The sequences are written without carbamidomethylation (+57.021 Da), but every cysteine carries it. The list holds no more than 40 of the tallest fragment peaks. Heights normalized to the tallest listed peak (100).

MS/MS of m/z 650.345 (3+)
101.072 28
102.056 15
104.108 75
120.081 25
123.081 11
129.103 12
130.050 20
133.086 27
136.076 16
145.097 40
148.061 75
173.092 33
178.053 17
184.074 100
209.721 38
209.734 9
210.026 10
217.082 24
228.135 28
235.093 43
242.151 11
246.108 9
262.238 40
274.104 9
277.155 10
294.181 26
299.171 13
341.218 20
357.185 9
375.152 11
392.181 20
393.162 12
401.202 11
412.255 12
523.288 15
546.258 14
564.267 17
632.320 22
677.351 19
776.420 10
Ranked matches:
1) TAIDYLVQALNLLQTGSE	0.90
Elemental formula: C86H141N21O30 | Theoretical neutral mass: 1948.0153 Da | Matched intensity: 49% | Backbone bonds with an ion: 8 of 17 | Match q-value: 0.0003
What each peak is:
148.06 → y(1)+
235.09 → y(2)+
145.10 → a(2)+
173.09 → b(2)+
101.07 → Q immonium
217.08 → y(2)-H2O+
130.05 → y(1)-H2O+
341.22 → int. LVQ
392.18 → int. IDY
677.35 → b(6)+
564.27 → b(5)+
136.08 → Y immonium
102.06 → E immonium
546.26 → b(5)-H2O+
299.17 → int. VQA
412.26 → int. LVQA
393.16 → y(4)+
375.15 → y(4)-H2O+
401.20 → b(4)+
776.42 → b(7)+
274.10 → y(3)-H2O+
246.11 → int. TGS

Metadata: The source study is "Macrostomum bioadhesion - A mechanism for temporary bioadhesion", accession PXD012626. Sample origin: Macrostomum lignano. The sample: strain: DV1; material: tail tissue; extract: deglycosylated. Cleaved with trypsin. Spectra from Q Exactive, fragmentation method HCD.